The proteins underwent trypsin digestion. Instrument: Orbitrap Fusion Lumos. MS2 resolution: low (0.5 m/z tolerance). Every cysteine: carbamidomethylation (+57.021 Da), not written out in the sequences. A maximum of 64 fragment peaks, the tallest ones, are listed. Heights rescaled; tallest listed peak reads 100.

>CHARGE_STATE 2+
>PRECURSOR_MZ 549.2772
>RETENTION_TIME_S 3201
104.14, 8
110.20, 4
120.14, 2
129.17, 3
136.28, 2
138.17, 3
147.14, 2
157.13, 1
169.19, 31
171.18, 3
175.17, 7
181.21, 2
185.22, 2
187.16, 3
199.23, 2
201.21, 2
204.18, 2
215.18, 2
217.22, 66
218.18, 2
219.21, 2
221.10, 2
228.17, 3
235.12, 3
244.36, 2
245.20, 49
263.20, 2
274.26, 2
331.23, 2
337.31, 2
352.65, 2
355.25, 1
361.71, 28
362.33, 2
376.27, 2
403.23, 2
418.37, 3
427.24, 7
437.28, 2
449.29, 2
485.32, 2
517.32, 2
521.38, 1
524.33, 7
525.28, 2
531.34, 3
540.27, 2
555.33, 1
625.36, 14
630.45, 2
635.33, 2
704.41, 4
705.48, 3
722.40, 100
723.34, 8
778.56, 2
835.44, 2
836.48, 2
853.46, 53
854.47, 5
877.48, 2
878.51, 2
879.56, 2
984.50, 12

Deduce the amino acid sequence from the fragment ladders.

The precursor ion (m/z 549.2772, charge 2+) has a neutral mass of 1096.540 Da.

y-ion ladder, read starting at the C-terminus, from H2O plus a proton (19.018):
y1 175.17: +156.15 = R
y3 437.28: +262.11 = possibly D + F, or D + M(+15.99), or M + M, or V + Y (order not shown)
y4 524.33: +87.05 = S
y5 625.36: +101.03 = T
y6 722.40: +97.04 = P
y7 853.46: +131.06 = M
y8 984.50: +131.04 = M
From the last y ion to the intact peptide (MH+): 113.05 = L/I

Result: LMMPTS[262.11 Da]R, incomplete where a mass is shown. L stands for leucine or isoleucine, which have the same mass.

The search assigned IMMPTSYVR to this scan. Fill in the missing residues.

YV accounts for the 262.11 gap (calc. 262.132).
The whole peptide comes to 1096.541 Da, against 1096.540 measured.

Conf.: very high
Ions assigned:
- y6, 722.40
- a2, 217.22
- y7, 853.46
- b2, 245.20
- y6(2+), 361.71
- y5, 625.36
- y8, 984.50
- y6+i, 723.34
- immonium M, 104.14
- y7(2+), 427.24
- y1, 175.17
- y4, 524.33
- y7+i, 854.47
- y6-H2O, 704.41
- b2-NH3, 228.17
- p-H2O(2+), 540.27
- y7-H2O, 835.44
- y3, 437.28
- y4+i, 525.28